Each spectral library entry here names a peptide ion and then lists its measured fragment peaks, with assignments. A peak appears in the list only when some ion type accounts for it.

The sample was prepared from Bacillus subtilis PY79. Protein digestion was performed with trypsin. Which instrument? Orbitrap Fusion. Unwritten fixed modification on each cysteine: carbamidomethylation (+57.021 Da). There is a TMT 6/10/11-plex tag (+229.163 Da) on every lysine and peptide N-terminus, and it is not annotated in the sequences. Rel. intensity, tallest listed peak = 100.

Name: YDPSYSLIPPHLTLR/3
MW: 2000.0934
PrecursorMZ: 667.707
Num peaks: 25
110.072 75 imm(H)
136.076 32 imm(Y)
175.119 11 y(1)
230.171 47 whole tag
389.252 6 y(3)
393.235 7 b(1)
445.257 5 internal IPPH
502.336 13 y(4)
508.262 53 b(2)
639.395 30 y(5)
674.336 19 b(4)-H2O
692.347 34 b(4)
719.424 4 y(6)-NH3
736.449 42 y(6)
816.477 13 y(7)-NH3
827.416 9 a(5)
833.501 100 y(7)
855.411 19 b(5)
914.449 8 a(6)
924.432 42 b(6)-H2O
942.443 45 b(6)
946.583 7 y(8)
1027.531 7 a(7)
1037.516 9 b(7)-H2O
1055.527 16 b(7)
Conf.: 99%

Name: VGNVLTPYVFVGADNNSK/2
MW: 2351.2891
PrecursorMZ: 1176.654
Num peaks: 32
136.076 4 imm(Y)
172.071 3 internal GN
230.171 100 whole tag
233.129 7 internal PY-CO
261.124 11 internal PY
301.245 25 a(1)
329.240 22 b(1)
360.194 12 internal PYV
376.277 24 y(1)
386.262 13 b(2)
463.311 14 y(2)
472.311 18 a(3)
500.306 82 b(3)
507.263 6 internal PYVF
571.380 61 a(4)
577.354 8 y(3)
599.375 81 b(4)
674.375 4 y(4)-NH3
684.466 17 a(5)
691.398 42 y(4)
712.460 71 b(5)
785.513 14 a(6)
795.495 15 b(6)-H2O
806.424 11 y(5)
813.509 45 b(6)
877.463 5 y(6)
917.466 5 y(7)-NH3
934.487 36 y(7)
1033.555 17 y(8)
1073.632 9 b(8)
1172.693 7 b(9)
1180.622 24 y(9)
Conf.: 99%

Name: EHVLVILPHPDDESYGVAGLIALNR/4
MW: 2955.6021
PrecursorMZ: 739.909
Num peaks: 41
110.072 22 imm(H)
136.076 44 imm(Y)
175.119 19 y(1)
207.125 9 internal PH-CO
230.171 43 whole tag
235.120 16 internal PH
272.136 12 y(2)-NH3
289.163 7 y(2)
328.115 9 internal PDD
359.214 12 b(1)
402.247 19 y(3)
468.279 10 a(2)
473.284 66 y(4)
496.273 36 b(2)
586.369 68 y(5)
595.342 51 b(3)
680.433 7 a(4)
699.453 17 y(6)
708.426 68 b(4)
756.475 93 y(7)
779.499 13 a(5)
807.495 100 b(5)
827.512 75 y(8)
920.579 80 b(6)
983.601 14 y(10)
1033.662 79 b(7)
1267.776 35 b(9)
1594.883 44 b(12)
1695.929 14 a(13)
1723.924 41 b(13)
1782.963 18 a(14)
1792.947 76 b(14)-H2O
1810.958 54 b(14)
1946.026 18 a(15)
1956.008 16 b(15)-H2O
1974.021 14 b(15)
2013.030 18 b(16)-H2O
2102.119 17 a(17)
2130.112 16 b(17)
2201.155 7 b(18)
2258.173 12 b(19)
Conf.: 99%